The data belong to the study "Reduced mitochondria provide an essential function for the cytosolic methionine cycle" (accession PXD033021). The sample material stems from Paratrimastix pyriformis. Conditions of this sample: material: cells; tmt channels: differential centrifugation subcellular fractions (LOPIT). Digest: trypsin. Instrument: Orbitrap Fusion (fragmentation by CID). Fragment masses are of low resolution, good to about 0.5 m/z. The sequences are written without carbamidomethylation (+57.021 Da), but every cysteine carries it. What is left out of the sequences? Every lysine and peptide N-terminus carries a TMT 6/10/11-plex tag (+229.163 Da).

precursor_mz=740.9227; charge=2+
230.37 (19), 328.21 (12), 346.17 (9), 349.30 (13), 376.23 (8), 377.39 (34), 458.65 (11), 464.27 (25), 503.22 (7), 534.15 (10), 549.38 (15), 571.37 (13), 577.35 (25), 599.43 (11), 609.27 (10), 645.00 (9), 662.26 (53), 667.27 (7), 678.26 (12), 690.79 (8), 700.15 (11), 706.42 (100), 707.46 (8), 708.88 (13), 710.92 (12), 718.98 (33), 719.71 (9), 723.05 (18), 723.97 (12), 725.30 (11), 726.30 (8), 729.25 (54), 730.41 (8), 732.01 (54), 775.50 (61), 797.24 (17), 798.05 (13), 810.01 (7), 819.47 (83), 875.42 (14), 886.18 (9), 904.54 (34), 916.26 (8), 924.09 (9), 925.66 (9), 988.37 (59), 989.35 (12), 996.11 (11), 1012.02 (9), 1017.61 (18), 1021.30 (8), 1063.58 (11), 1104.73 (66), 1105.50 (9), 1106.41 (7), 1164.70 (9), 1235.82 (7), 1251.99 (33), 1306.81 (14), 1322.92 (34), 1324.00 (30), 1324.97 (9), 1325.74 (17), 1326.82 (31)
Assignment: FSIELPFTAAR
Est. probability: 0.99
Elemental formula: C67[13C]4H110N15[15N]O18; Calculated monoisotopic mass: 1479.8289 Da; Precursor mass error: +1.3 ppm; Explained intensity: 48%; From protein: Ca2+:Cation Antiporter (PAPYR_8072, A0ABQ8UBL4); Protein positions: 402-412; Species: Paratrimastix pyriformis
Fragment matches:
230.37 19 n/a
328.21 12 n/a
346.17 9 n/a
349.30 13 a1
376.23 8 n/a
377.39 34 b1
458.65 11 n/a
464.27 25 b2
503.22 7 n/a
534.15 10 n/a
549.38 15 a3
571.37 13 n/a
577.35 25 b3
599.43 11 n/a
609.27 10 n/a
645.00 9 n/a
662.26 53 y6
667.27 7 n/a
678.26 12 n/a
690.79 8 n/a
700.15 11 n/a
706.42 100 b4
707.46 8 b4 isotope
708.88 13 n/a
710.92 12 n/a
718.98 33 n/a
719.71 9 n/a
723.05 18 n/a
723.97 12 n/a
725.30 11 n/a
726.30 8 n/a
729.25 54 n/a
730.41 8 n/a
732.01 54 precursor-H2O++
775.50 61 y7
797.24 17 n/a
798.05 13 n/a
810.01 7 n/a
819.47 83 b5
875.42 14 n/a
886.18 9 n/a
904.54 34 y8
916.26 8 n/a
924.09 9 n/a
925.66 9 n/a
988.37 59 n/a
989.35 12 n/a
996.11 11 n/a
1012.02 9 n/a
1017.61 18 y9
1021.30 8 n/a
1063.58 11 b7
1104.73 66 y10
1105.50 9 n/a
1106.41 7 n/a
1164.70 9 b8
1235.82 7 b9
1251.99 33 n/a
1306.81 14 b10
1322.92 34 n/a
1324.00 30 n/a
1324.97 9 n/a
1325.74 17 n/a
1326.82 31 n/a